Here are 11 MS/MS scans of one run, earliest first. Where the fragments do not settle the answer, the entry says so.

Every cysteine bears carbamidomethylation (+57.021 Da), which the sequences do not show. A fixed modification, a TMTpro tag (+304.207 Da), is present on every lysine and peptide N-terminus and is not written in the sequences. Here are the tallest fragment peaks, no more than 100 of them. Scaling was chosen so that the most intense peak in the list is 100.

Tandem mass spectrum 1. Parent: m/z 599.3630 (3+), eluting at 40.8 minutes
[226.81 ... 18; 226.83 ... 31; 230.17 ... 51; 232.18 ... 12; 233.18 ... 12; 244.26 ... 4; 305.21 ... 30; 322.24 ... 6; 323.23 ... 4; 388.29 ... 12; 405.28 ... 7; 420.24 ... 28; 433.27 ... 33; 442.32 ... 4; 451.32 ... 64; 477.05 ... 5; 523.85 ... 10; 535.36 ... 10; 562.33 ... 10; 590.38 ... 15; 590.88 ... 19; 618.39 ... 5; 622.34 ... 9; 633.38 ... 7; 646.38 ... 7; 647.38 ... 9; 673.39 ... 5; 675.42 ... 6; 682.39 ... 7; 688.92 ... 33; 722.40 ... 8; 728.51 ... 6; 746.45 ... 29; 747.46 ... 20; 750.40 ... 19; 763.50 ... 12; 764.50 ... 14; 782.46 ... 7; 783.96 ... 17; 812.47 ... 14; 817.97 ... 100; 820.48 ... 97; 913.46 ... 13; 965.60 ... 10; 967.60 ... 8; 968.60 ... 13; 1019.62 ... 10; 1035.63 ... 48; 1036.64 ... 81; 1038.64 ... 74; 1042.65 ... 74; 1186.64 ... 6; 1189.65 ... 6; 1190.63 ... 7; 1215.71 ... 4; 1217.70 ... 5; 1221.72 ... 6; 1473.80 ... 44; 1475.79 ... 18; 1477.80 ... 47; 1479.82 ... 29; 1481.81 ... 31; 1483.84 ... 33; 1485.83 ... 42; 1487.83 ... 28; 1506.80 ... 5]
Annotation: whole tag 305.21, b1 420.24, y2++ 442.32, y1 451.32, y3++ 523.85, b3 622.34, b6++ 673.39, y6++ 688.92, a4 722.40, b4 750.40, b5 913.46
Rank 1: DTTQYKK [0.90]
Mods: only the fixed ones | Protein match: Fumarate hydratase class I (fumB, Q6ML67) | Species: Bdellovibrio bacteriovorus | Precursor neutral mass: 1795.067 Da

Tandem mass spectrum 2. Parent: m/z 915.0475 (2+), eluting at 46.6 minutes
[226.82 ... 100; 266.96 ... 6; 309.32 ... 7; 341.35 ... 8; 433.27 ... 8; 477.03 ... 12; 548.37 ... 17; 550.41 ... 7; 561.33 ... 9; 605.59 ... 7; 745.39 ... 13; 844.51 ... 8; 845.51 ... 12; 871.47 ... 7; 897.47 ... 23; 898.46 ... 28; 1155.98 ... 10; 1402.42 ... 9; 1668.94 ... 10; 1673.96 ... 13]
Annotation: b1 433.27, y2 548.37, b2 561.33, b5 844.51
Rank 1: QQVALHNVSPK [0.60]; or QQVAIHNVSPK [0.30]
The sequence fits with Ile and with Leu.
Precursor neutral mass: 1828.080 Da

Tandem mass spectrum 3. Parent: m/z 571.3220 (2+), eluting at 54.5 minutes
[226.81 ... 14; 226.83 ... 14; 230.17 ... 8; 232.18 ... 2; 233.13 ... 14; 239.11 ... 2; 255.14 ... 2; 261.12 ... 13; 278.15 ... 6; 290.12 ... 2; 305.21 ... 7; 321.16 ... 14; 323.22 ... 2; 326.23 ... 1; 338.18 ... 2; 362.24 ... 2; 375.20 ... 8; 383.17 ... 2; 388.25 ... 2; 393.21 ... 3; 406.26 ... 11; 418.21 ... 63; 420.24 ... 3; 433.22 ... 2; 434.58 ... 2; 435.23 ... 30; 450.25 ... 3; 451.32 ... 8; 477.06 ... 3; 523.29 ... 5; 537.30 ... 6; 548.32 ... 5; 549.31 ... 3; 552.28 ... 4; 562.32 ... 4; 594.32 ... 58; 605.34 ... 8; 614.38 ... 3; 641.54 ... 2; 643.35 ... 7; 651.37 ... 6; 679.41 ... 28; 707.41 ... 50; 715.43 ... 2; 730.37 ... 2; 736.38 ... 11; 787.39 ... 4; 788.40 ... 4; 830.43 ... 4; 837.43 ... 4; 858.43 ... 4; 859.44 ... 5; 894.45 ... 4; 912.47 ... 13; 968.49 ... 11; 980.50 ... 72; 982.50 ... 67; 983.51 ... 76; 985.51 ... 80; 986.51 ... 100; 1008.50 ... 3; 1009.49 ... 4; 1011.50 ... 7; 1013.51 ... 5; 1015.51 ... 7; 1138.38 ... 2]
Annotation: whole tag 305.21, y2-NH3 321.16, y2 338.18, b1 406.26, y3-NH3 418.21, y3 435.23, b2 537.30, y4 548.32, prec-H2O++ 562.32, b3 594.32, y5 605.34, a4 679.41, b4 707.41, y6 736.38
Rank 1: TMGIPYR [0.99]
Mods: only the fixed ones | Protein match: DNA 3'-5' helicase (pcrA, Q6MI36) | Species: Bdellovibrio bacteriovorus | Precursor neutral mass: 1140.629 Da
Likely also present: DYFGAHTYK, 3+, precursor 570.64. Ions: y1 451.32, y2 614.38, y3 715.43, b3 730.37, b4 787.39, b5 858.43

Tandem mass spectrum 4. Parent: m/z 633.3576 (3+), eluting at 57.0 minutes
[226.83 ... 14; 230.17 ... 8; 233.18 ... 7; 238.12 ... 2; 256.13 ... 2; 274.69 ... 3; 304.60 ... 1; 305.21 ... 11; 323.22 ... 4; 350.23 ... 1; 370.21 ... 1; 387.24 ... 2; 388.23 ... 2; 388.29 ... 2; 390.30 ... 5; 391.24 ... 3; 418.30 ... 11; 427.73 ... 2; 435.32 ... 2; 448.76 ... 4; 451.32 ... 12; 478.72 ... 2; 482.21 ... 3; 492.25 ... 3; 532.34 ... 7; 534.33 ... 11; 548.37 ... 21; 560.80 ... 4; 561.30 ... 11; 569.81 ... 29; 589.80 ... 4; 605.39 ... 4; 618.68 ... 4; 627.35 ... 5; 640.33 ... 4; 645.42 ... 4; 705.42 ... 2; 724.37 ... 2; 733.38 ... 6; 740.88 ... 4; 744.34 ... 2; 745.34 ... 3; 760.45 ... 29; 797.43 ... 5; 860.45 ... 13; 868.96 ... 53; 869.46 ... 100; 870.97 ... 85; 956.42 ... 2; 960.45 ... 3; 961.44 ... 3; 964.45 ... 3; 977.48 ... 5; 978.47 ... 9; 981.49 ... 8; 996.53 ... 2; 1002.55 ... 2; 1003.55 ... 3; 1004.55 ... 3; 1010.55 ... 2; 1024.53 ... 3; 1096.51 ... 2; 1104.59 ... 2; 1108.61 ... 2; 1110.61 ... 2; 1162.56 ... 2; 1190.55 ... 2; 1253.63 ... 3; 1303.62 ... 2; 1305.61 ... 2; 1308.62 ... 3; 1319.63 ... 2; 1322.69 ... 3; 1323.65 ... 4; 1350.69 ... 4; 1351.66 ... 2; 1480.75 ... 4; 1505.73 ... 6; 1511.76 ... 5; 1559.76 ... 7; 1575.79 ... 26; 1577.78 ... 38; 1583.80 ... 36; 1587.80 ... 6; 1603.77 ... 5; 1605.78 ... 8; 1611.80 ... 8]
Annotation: y2++ 274.69, whole tag 305.21, a1 390.30, b1 418.30, y1 451.32, y2 548.37, b7-H2O++ 560.80, b7-NH3++ 561.30, b7++ 569.81, prec-H2O+++ 627.35, b10++ 724.37, y10++ 740.88, y4 760.45, b6 1010.55, a9 1322.69, b9 1350.69, y10 1480.75
Rank 1: LRDFSSQPDPK [0.90]
Mods: only the fixed ones | Protein match: Uncharacterized protein (Bd3728, Q6MH34) | Species: Bdellovibrio bacteriovorus | Precursor neutral mass: 1897.051 Da

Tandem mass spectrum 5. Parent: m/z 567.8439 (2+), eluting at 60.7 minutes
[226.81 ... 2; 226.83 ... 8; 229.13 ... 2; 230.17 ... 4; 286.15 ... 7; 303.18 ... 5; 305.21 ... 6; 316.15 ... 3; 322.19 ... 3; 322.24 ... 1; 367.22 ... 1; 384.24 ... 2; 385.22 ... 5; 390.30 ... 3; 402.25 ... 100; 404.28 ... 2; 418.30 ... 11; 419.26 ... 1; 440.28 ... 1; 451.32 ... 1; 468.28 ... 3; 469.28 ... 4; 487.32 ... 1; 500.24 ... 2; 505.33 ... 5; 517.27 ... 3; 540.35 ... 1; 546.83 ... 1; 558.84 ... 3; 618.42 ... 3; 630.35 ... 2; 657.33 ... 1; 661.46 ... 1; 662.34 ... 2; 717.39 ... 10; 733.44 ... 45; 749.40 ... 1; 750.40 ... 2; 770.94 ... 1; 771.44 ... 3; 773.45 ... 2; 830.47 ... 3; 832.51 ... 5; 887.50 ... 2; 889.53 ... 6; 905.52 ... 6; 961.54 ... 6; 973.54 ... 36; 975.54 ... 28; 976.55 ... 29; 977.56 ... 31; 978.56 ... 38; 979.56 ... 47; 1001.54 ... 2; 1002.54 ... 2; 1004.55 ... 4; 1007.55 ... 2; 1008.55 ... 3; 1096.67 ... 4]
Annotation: y2-NH3 229.13, y3-NH3 286.15, y3 303.18, whole tag 305.21, internal SLD 316.15, y4-H2O 384.24, y4-NH3 385.22, a1 390.30, y4 402.25, b1 418.30, b2-H2O 487.32, y5-NH3 500.24, b2 505.33, y5 517.27, prec-H2O++ 558.84, b3 618.42, y6 630.35, y7 717.39, b4 733.44, b5 832.51, b6 889.53
Rank 1: LSLDVGAR [0.99]
Mods: only the fixed ones | Protein match: Transport protein involved in the [Fe-S] cluster assembly (sufD, Q6MRA4) | Species: Bdellovibrio bacteriovorus | Precursor neutral mass: 1133.673 Da

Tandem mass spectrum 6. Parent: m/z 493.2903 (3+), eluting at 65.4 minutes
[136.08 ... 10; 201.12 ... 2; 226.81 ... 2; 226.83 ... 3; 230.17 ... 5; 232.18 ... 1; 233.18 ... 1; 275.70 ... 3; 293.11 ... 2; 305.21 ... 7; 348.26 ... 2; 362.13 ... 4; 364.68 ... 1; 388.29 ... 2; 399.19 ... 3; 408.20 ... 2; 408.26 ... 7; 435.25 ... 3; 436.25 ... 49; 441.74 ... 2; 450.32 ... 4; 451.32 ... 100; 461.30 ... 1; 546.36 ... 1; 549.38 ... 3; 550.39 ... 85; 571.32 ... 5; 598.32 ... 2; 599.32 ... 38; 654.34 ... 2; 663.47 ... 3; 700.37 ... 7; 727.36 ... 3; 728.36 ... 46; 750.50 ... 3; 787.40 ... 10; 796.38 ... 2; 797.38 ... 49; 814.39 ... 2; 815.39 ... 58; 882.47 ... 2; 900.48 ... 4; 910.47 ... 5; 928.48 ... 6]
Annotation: Y immonium 136.08, internal SI 201.12, y2++ 275.70, internal YE 293.11, whole tag 305.21, a1 408.26, b1 436.25, y1 451.32, y2 550.39, a2 571.32, b2 599.32, y3 663.47, a3 700.37, b3 728.36, y4 750.50, a4 787.40, b4-H2O 797.38, b4 815.39, a5 900.48, b5-H2O 910.47, b5 928.48
Rank 1: MYESIVK [0.99]
Mods: only the fixed ones | Protein match: DNA-directed RNA polymerase subunit beta (rpoB, Q6MJ09) | Species: Bdellovibrio bacteriovorus | Precursor neutral mass: 1476.849 Da

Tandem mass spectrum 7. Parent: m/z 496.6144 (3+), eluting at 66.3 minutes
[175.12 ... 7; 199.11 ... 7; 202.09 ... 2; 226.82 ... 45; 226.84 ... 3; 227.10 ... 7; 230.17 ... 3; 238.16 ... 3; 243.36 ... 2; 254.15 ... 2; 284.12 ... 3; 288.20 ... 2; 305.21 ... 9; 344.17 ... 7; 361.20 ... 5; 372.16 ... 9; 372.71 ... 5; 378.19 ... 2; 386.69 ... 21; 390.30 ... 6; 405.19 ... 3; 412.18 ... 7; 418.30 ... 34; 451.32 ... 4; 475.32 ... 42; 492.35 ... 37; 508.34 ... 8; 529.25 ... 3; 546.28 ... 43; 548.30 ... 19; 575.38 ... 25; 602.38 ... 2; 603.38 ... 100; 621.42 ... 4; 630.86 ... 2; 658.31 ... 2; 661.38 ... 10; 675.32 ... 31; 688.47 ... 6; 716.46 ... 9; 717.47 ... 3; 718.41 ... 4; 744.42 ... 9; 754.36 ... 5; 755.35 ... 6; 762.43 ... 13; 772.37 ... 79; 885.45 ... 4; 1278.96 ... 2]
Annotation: y1 175.12, internal PE-CO 199.11, internal PE 227.10, internal PEG 284.12, whole tag 305.21, y2-NH3 344.17, y2 361.20, y6++ 386.69, a1 390.30, internal PEGQ 412.18, b1 418.30, b2 475.32, y4-NH3 529.25, y4 546.28, a3 575.38, b3 603.38, y5 675.32, a4 688.47, b4 716.46, prec++ 744.42, y6-H2O 754.36, y6-NH3 755.35, y6 772.37, y7 885.45
Rank 1: LGQLPEGQWR [0.99]
Mods: only the fixed ones | Protein match: Pseudouridylate synthase (rsuA2, Q6MLP0) | Species: Bdellovibrio bacteriovorus | Precursor neutral mass: 1486.821 Da

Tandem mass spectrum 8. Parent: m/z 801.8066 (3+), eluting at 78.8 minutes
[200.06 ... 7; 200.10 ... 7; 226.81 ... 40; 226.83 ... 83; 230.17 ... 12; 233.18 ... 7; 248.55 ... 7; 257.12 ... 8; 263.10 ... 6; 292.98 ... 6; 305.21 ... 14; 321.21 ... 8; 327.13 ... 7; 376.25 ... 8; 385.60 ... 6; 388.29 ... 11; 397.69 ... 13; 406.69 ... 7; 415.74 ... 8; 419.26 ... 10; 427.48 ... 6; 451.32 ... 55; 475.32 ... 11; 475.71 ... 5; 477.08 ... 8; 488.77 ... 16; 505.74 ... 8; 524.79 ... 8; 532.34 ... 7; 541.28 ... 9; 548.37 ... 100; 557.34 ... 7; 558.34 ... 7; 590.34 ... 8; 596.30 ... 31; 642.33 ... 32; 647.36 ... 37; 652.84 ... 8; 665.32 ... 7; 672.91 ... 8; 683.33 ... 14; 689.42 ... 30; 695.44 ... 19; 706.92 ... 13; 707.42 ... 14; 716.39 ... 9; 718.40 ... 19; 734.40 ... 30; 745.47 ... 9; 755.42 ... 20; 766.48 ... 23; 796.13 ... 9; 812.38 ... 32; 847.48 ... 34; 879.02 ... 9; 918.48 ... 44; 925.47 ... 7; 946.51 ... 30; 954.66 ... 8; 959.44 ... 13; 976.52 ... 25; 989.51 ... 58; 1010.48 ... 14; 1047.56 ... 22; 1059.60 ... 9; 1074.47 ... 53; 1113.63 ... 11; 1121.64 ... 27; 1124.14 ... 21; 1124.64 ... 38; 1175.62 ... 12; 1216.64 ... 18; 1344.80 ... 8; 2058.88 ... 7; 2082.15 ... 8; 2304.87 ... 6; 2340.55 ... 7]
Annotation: whole tag 305.21, b1 419.26, y1 451.32, b2 532.34, b3 647.36, y6++ 672.91, b4 718.40, prec-NH3+++ 796.13, y10++ 879.02, b6 946.51, y3 954.66, b7 1059.60, y6 1344.80
Rank 1: NLDALDLEFNAKK [0.99]
Mods: only the fixed ones | Protein match: ABC transporter, substrate binding protein (appA, Q6ML31) | Species: Bdellovibrio bacteriovorus | Precursor neutral mass: 2402.398 Da
Likely also present: SGM[+15.9949]SEFDINIAYLTATGHR, 3+, precursor 801.73. Ions: y5 541.28, b3 596.30, y6 642.33, b4 683.33, y7 755.42, b5 812.38, y8 918.48, b6 959.44, y9 989.51, b7 1074.47, y11 1216.64

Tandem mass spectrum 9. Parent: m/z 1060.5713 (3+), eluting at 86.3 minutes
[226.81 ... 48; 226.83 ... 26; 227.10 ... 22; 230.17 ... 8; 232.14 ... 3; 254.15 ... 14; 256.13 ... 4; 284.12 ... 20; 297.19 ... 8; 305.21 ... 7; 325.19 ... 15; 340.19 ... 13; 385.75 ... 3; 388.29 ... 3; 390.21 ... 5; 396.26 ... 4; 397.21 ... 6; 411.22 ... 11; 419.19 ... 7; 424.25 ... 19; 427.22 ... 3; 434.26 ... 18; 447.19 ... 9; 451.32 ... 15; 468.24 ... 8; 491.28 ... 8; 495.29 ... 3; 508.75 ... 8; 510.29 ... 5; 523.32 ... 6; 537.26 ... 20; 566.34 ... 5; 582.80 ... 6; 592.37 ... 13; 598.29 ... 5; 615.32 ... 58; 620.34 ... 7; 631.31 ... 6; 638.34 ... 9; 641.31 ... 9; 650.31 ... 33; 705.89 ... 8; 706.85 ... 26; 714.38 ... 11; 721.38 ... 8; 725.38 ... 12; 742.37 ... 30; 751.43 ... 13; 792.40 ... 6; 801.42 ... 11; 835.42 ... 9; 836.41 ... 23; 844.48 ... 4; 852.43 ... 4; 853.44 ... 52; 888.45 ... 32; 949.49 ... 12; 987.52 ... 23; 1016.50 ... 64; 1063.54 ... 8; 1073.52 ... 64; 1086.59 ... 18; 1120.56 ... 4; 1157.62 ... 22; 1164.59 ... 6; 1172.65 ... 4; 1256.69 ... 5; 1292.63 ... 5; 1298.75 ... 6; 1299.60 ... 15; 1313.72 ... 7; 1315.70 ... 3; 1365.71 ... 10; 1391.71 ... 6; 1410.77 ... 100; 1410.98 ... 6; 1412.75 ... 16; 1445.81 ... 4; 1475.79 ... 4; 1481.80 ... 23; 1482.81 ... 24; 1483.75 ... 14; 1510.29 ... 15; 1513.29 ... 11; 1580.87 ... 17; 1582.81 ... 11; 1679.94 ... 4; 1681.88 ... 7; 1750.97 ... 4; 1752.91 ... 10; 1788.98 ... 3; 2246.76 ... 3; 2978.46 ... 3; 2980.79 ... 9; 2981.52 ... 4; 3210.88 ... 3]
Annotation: whole tag 305.21, b1 434.26, y1 451.32, y2 566.34, y5++ 592.37, b2 620.34, b3 721.38, y4 751.43, b4 836.41, y9++ 844.48, b5 949.49, b6 1063.54, b7 1164.59, y15++ 1172.65, b8 1292.63, y6 1298.75, b9 1391.71, y7 1445.81, y10 1788.98
Rank 1: EWTDLNTQVTELFDKGQDK [0.90]
Mods: only the fixed ones | Protein match: Putative methyl accepting chemotaxis protein (Bd1340, Q6MNB9) | Species: Bdellovibrio bacteriovorus | Precursor neutral mass: 3178.692 Da

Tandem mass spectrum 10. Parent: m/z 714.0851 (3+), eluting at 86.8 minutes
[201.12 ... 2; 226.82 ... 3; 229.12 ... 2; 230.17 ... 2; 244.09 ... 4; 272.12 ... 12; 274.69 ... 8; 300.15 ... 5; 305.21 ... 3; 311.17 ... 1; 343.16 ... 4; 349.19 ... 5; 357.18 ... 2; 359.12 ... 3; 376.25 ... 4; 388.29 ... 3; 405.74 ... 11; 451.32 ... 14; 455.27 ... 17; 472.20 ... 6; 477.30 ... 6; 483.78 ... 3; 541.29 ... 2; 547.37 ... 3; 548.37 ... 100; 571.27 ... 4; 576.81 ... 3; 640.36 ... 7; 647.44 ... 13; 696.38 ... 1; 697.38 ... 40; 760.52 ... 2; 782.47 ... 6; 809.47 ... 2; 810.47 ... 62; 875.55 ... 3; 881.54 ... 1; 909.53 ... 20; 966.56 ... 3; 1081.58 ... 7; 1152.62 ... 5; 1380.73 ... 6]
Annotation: internal LD-CO 201.12, internal LD 229.12, internal GDA 244.09, internal VGD 272.12, y2++ 274.69, internal DAL 300.15, whole tag 305.21, internal VGDA 343.16, internal GDAL 357.18, b1 376.25, y1 451.32, b2 477.30, y2 548.37, b3 640.36, y3 647.44, b4 697.38, y4 760.52, a5 782.47, b5 810.47, y5 875.55, a6 881.54, b6 909.53, b7 966.56, b8 1081.58, b9 1152.62, b11 1380.73
Rank 1: ATYGIVGDALDIVPK [0.99]
Mods: only the fixed ones | Protein match: Electron transfer flavoprotein subunit alpha (etfA, Q6MRQ3) | Species: Bdellovibrio bacteriovorus | Precursor neutral mass: 2139.233 Da

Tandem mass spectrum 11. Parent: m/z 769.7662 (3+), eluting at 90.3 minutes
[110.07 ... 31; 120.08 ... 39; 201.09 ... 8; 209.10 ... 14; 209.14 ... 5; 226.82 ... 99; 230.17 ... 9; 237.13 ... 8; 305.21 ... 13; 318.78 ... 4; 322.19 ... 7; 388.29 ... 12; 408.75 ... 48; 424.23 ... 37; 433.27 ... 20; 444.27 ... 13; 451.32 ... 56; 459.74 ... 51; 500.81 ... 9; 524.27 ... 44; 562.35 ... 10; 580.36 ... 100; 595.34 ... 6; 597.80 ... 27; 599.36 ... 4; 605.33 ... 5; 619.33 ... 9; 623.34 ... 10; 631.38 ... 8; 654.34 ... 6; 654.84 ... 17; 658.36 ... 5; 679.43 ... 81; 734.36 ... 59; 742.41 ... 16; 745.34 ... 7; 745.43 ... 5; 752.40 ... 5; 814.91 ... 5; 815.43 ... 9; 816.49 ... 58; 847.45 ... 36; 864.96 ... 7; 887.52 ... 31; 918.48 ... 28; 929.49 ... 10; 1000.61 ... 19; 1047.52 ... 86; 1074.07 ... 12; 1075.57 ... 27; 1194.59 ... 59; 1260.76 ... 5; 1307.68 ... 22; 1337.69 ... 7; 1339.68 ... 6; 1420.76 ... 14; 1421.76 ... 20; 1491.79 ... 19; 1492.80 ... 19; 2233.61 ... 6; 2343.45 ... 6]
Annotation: H immonium 110.07, F immonium 120.08, internal AE 201.09, internal AH 209.10, internal HV-CO 209.14, internal HV 237.13, whole tag 305.21, internal LAH 322.19, y4++ 408.75, b1 433.27, y5++ 444.27, y1 451.32, y6++ 500.81, y2-H2O 562.35, y2 580.36, b3 619.33, y3 679.43, b4 734.36, y4 816.49, b5 847.45, y5 887.52, b6 918.48, y6 1000.61, b7 1047.52, b8 1194.59, y8 1260.76, b9 1307.68, b10 1420.76, b10 iso1 1421.76, b11 1491.79, b11 iso1 1492.80
Rank 1: QGEDLAEFILAHVEK [0.99]
Mods: only the fixed ones | Protein match: Coenzyme F420:L-glutamate ligase-like domain-containing protein (Bd1262, Q6MNJ1) | Species: Bdellovibrio bacteriovorus | Precursor neutral mass: 2306.277 Da

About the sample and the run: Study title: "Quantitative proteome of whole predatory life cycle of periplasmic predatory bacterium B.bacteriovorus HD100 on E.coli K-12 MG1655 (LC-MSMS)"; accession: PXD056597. Material from Bdellovibrio bacteriovorus HD100 was analysed. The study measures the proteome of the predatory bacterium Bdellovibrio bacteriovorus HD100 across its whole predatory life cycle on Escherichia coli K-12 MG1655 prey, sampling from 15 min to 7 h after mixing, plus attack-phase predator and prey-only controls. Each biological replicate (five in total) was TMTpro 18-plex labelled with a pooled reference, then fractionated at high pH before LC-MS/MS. Conditions of this sample: strain: HD100 and K-12 MG1655; material: cell pellet; genotype: wild type; medium: Ca/HEPES buffer. Enzyme used for proteolysis: trypsin. Recorded on Orbitrap Fusion Lumos.